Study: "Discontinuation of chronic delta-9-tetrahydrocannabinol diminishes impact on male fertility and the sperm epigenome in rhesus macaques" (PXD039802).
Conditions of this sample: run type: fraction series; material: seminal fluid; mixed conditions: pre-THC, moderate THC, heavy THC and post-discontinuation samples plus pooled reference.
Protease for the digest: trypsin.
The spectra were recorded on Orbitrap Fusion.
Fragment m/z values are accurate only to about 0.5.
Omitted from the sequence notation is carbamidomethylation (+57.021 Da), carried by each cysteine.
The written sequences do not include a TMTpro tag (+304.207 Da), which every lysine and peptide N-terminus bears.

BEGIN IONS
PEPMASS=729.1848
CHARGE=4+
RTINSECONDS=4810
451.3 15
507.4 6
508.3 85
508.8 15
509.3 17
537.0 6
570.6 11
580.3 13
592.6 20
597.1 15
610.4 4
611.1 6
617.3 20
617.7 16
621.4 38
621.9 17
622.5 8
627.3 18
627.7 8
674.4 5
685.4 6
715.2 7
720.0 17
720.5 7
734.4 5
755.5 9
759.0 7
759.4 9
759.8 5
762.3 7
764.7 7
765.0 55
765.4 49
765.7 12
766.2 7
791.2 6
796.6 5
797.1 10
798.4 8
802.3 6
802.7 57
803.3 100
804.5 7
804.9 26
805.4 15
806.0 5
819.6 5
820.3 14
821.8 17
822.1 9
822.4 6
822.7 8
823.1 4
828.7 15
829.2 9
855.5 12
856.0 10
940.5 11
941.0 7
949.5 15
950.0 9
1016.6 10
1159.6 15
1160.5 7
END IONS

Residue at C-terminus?
Lysine [K].

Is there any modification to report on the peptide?
No, none to report.

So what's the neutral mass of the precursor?
The value is 2912.710 Da, the product of (m/z − 1.00728) and 4.

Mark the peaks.
y1 +K	451.3
y2 +G	508.3
y3 +L	621.4
y4 +I	734.4
y7 +PNA	1016.6
y7^2	508.8
b8^2	720.0
b9^2 +A	755.5
b10^2 +V	804.9
b11^2 +T	855.5
b13^2 +ST	949.5
b13-18^2	940.5

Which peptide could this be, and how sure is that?
ESGKEVTVAVTSTPNAILGK
Conf.: 99%
Not ruled out: none

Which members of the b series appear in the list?
b8, b9, b10, b11 and b13.